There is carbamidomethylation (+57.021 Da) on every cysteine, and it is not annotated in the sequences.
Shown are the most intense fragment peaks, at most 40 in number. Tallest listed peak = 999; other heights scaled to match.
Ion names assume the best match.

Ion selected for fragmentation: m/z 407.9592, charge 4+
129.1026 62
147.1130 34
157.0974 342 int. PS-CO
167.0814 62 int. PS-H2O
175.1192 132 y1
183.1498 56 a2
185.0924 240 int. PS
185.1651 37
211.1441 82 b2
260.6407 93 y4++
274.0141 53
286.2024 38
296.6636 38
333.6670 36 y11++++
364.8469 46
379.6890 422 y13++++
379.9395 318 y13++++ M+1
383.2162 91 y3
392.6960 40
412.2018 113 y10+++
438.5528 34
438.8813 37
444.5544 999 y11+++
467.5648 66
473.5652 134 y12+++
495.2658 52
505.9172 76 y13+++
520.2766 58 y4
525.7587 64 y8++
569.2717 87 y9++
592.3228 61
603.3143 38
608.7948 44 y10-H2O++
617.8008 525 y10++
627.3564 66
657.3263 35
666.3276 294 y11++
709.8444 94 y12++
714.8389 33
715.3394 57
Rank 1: LPSPPSHQQHHAHR, probability 0.99
Chemical formula: C70H105N27O19
Mass error: -0.2 ppm
Intensity explained: 84%
Bond coverage: 9 of 13
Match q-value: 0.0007
Protein's organism: Pristionchus pacificus
Order not shown by the fragments: H7-H10, A12-H13

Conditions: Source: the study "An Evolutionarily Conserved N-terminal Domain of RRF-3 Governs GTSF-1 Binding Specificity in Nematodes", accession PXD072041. The study covers Caenorhabditis briggsae and Pristionchus pacificus. The sample: material: whole animals (gravid adults); genotype: wild type; treatment: IgG control (rabbit IgG); time: adult; extract: immunoprecipitation. The peptides result from digestion with trypsin. MS instrument: Q Exactive Plus | fragmentation: HCD.